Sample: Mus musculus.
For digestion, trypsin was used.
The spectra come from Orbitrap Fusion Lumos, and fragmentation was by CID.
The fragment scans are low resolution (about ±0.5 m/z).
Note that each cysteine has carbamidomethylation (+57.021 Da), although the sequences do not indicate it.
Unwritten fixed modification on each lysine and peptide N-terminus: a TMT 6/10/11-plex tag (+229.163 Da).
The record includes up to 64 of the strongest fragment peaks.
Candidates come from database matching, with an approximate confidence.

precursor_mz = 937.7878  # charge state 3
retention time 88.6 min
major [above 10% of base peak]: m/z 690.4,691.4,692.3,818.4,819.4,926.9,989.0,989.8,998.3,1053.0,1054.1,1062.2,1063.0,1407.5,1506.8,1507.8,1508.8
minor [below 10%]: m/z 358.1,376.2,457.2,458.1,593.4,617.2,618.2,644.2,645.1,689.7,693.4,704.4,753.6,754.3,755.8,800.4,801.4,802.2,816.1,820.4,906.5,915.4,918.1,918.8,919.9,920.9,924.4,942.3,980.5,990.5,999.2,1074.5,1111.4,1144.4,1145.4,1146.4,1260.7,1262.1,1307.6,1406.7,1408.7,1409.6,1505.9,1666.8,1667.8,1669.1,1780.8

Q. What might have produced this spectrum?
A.
1. EVWGDEQADFVCNTLQPGCK, 0.99

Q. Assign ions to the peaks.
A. y1 376.2, y3 593.4, y4 690.4, y5 818.4, y15^2+ 998.3, b2 458.1, b3 644.2, b8 1144.4, b10 1406.7, b11 1505.9, b11^2+ 753.6, y5-H2O 800.4, y5-NH3 801.4

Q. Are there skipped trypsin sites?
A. There are none.